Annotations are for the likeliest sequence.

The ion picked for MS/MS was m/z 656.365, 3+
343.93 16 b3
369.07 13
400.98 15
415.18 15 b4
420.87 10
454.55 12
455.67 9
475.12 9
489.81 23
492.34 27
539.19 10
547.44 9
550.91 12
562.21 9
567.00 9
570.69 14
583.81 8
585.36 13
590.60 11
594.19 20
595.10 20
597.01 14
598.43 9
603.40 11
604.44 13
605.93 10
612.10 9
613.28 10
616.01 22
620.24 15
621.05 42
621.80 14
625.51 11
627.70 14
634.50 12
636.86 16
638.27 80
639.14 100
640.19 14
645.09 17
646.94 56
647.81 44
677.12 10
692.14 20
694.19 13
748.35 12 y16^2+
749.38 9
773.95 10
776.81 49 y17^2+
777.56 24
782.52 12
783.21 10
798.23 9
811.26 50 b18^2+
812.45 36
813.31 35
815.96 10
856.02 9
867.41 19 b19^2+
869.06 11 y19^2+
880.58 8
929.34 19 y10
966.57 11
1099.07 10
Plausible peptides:
1) DDIAGLPATALGLAAQAALSK (confidence 0.90)
Molecular formula: C86H147N23O29
Monoisotopic mass: 1966.0735 Da
Matched intensity: 16%
Bonds covered: 7 of 20
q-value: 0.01
Residues whose order the peaks leave open: L6-L11, G12-A18, S20-K21

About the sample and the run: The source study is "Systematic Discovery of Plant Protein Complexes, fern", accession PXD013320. The sample comes from Ceratopteris richardii. Sample details: run type: fraction series; material: frond extract; extract: native extract, size exclusion chromatography. Enzymatic digestion was performed using trypsin. Instrument for these spectra: Orbitrap Fusion. Expect fragment mass errors of up to 0.5 m/z.